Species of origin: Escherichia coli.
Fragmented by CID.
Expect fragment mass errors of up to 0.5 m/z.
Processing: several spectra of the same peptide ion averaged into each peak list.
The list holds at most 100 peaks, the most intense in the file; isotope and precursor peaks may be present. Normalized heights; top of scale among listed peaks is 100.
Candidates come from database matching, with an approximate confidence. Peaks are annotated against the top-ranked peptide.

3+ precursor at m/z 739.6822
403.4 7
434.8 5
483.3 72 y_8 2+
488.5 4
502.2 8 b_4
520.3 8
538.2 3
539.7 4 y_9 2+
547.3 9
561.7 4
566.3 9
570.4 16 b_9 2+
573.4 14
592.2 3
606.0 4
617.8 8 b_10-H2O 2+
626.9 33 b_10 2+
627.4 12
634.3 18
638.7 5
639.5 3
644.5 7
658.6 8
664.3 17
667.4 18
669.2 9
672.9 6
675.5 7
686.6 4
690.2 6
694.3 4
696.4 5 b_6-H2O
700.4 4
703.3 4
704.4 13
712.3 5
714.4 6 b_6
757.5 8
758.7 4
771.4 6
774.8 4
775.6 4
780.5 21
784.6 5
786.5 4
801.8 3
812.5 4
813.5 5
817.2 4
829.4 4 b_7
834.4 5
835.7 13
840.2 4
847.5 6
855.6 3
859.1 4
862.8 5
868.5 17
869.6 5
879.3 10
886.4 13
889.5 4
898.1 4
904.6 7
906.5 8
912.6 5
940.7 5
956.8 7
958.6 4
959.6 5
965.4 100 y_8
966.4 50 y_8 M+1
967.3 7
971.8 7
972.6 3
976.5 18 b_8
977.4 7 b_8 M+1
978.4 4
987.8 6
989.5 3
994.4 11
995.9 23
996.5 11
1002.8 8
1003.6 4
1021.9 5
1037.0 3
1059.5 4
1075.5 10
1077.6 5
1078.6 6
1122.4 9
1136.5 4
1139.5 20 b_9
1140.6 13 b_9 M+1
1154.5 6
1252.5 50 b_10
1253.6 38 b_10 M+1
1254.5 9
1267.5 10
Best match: QFPEIVDFYLPPEGC(cam)SYR (prob. 99%)
Modified residues: carbamidomethylation on C15 | Elemental formula: C103H145N23O30S | Theoretical neutral mass: 2216.0248 Da | Bond coverage: 6 of 17 | Source protein: 3-octaprenyl-4-hydroxybenzoate carboxy-lyase (ubiD, P0AAB4) | Location: 347-364 | Protein's organism: Escherichia coli | Stretches of unproven order: Q1-E4, I5-V6, P11-R18